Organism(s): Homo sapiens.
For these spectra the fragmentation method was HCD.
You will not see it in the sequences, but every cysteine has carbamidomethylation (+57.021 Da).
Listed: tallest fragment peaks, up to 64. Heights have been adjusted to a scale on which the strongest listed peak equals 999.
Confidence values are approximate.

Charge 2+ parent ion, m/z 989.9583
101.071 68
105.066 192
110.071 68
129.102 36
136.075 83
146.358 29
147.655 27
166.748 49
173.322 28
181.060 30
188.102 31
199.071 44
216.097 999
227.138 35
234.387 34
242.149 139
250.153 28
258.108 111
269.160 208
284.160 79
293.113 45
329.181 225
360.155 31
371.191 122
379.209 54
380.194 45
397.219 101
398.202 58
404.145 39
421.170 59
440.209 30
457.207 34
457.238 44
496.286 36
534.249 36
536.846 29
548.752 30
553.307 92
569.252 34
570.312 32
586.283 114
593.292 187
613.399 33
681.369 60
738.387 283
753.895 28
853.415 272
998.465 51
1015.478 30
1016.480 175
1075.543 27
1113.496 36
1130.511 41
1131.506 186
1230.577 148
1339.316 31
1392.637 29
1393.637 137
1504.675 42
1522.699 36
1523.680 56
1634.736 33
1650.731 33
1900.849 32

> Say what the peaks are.
y2 +HI (269.160), y3 +Q (397.219), y4 +V (496.286), y5 +G (553.307), y7 +GA (681.369), y8 +G (738.387), y9 +N(+0.98) (853.415), y10 +Y (1016.480), y11 +D (1131.506), y12 +V (1230.577), y13 +Y (1393.637), y15 +QE (1650.731), b2 +SQ (216.097), b3 +I (329.181), b4 +Q (457.238), b5 +E (586.283), y3-18 (379.209), y3-17 (380.194), y11-18 (1113.496), y14-18 (1504.675), b2-17 (199.071), b4-17 (440.209), b5-17 (569.252), a2 (188.102), int(QI) (242.149), int(QE) (258.108), int(EY) (293.113), int(IQE) (371.191), int(QEY) (421.170), immonium Q (101.071), immonium H (110.071), immonium Y (136.075)

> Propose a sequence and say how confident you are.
{"SQIQEYVDYN(+0.98)GGAGVQHI": 0.99}

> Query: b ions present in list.
b2, b3, b4 and b5.

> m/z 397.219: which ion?
Peak m/z 397.219 -> y3: the last 3 residues (QHI), charge 1+.

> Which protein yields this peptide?
4-hydroxyphenylpyruvate dioxygenase (HPD, P32754), residues 250 to 267.